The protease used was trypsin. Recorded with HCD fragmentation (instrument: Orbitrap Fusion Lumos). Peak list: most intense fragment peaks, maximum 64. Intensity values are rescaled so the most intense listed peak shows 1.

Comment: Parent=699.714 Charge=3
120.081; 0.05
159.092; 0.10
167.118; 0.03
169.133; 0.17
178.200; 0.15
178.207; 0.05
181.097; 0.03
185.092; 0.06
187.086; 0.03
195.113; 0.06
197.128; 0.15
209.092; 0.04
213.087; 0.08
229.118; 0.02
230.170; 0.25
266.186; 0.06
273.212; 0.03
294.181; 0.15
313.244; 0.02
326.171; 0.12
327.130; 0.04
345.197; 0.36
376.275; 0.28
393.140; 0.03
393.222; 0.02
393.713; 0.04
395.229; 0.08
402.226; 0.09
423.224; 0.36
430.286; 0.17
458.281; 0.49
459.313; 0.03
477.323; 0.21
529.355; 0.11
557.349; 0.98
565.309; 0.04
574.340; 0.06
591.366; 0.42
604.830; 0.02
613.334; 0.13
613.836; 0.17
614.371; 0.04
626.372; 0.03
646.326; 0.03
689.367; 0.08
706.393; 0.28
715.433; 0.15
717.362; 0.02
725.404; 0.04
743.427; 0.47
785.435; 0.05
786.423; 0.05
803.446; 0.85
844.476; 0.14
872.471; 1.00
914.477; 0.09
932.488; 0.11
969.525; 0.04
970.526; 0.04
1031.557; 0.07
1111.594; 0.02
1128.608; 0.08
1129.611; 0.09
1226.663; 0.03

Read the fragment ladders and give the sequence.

Since the precursor at m/z 699.714 has charge 3+, its neutral mass is 2096.120 Da.

In the y series, reading runs from the C-terminus and begins at water plus a proton (19.018):
y1 376.275: +357.257 = K(+229.16)
y2 477.323: +101.048 = T
y3 591.366: +114.043 = N
y4 706.393: +115.027 = D
y5 803.446: +97.053 = P
y6 932.488: +129.042 = E
y7 1031.557: +99.069 = V
y8 1128.608: +97.051 = P
From the final y ion to the whole peptide (MH+): 968.52 = a gap (residues unknown)

b ladder as read from the N-terminus, with a proton (1.007) as the base:
b1 345.197: +344.190 = D with the terminal +229.16
b2 458.281: +113.084 = L/I
b3 557.349: +99.068 = V
b4 743.427: +186.078 = W
b5 872.471: +129.044 = E
b6 969.525: +97.054 = P

This spectrum was matched to [TMT6plex]-DIVWEPPVEPDNTK[TMT6plex], which has a computed mass of 2096.120 Da. Caveat: nothing in these steps tells L from I.

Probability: 99%
Fragment matches:
376.28	y1
477.32	y2
591.37	y3
706.39	y4
803.45	y5
402.23	y5 2+
932.49	y6
1031.56	y7
1128.61	y8
613.33	y9 2+
345.20	b1
458.28	b2
557.35	b3
743.43	b4
872.47	b5
969.53	b6
459.31	y2-H2O
574.34	y3-NH3
689.37	y4-NH3
785.44	y5-H2O
786.42	y5-NH3
393.22	y5-H2O 2+
393.71	y5-NH3 2+
914.48	y6-H2O
430.29	a2
529.36	a3
715.43	a4
844.48	a5
167.12	internal-PP-CO
169.13	internal-PV-CO
185.09	internal-PD-CO
195.11	internal-PP
197.13	internal-PV
213.09	internal-PD
229.12	internal-VE
294.18	internal-PPV
326.17	internal-PVE
327.13	internal-PDN
423.22	internal-EPPV
159.09	W immonium
230.17	cleaved tag
613.84	y9 2+ 13C
970.53	b6 13C
1129.61	y8 13C